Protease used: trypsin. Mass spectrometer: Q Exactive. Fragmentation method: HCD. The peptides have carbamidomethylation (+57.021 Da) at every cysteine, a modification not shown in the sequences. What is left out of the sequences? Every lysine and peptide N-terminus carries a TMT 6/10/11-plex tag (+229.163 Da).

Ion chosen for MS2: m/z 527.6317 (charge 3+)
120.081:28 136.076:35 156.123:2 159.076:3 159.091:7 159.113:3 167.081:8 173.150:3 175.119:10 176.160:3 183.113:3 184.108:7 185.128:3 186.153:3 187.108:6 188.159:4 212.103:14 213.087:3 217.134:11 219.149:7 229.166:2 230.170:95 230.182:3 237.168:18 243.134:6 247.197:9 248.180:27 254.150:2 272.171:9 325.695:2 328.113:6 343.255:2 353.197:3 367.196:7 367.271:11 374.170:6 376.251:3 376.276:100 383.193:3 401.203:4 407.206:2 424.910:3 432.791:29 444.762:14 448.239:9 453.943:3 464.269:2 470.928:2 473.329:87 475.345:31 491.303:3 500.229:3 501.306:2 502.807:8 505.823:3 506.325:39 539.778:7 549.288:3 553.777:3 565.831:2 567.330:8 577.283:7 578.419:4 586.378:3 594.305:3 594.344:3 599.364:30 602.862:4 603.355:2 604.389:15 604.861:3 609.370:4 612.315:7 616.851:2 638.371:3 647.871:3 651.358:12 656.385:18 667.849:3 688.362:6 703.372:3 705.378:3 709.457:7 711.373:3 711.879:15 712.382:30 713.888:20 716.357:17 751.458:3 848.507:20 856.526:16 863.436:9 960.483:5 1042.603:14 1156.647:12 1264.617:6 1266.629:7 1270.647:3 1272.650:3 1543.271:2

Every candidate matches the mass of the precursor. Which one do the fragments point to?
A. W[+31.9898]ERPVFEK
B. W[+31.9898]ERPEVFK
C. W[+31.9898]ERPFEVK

C, that is, W[+31.9898]ERPFEVK. b and y ions matched in the spectrum: 8 for A, 8 for B and 11 for C.

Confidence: 0.90
What each peak is: {"376.28": "y1 +K", "475.35": "y2 +V", "604.39": "y3 +E", "751.46": "y4 +F", "848.51": "y5 +P", "502.81": "y6++ +R", "567.33": "y7++ +E", "448.24": "b1 +W[+31.9898]", "577.28": "b2 +E", "367.20": "b3++ +R", "553.78": "b6++ +PFE", "586.38": "y3-H2O", "716.36": "b3-NH3", "407.21": "b4-NH3++", "960.48": "b5-NH3", "594.31": "b7-H2O++", "549.29": "a2", "374.17": "internal-PFE", "120.08": "imm F", "159.09": "imm W", "230.17": "tag ion"}